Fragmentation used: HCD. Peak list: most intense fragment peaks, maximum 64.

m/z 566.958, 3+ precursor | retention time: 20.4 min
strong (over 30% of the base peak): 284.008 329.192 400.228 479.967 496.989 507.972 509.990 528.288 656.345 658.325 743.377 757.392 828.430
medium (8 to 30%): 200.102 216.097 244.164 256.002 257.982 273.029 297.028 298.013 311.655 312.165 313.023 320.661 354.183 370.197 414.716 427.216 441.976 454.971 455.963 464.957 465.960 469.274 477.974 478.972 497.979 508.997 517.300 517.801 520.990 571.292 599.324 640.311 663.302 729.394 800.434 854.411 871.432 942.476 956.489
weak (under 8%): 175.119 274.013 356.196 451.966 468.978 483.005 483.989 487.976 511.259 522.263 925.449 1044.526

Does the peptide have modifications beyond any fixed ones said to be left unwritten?
No, none.

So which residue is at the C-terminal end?
R, that is, arginine.

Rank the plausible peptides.
RQQGTSVAQSGAQAPGR
Estimated confidence: near certain, 99%

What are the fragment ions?
y1 (175.119) | int. AQ (200.102) | int. QS (216.097) | y3-NH3 (312.165) | b6-H2O^2+ (320.661) | y3 (329.192) | b7-H2O^2+ (370.197) | y4 (400.228) | b8^2+ (414.716) | y9-H2O^2+ (427.216) | y5-NH3 (511.259) | b10^2+ (522.263) | y5 (528.288) | b5 (571.292) | y6 (599.324) | b6-H2O (640.311) | y7 (656.345) | b6 (658.325) | a7 (729.394) | y8 (743.377) | b7 (757.392) | a8 (800.434) | b8 (828.430) | y9-NH3 (854.411) | y9 (871.432) | y10-NH3 (925.449) | y10 (942.476) | b9 (956.489)

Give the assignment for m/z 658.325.
m/z 658.325 = b6; the first 6 residues (RQQGTS), charge 1+.

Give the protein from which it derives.
DNA-binding protein REPIN1 (REPIN1, Q9BWE0), residues 39 to 55.

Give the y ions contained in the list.
y1, y3, y4, y5, y6, y7, y8, y9 and y10.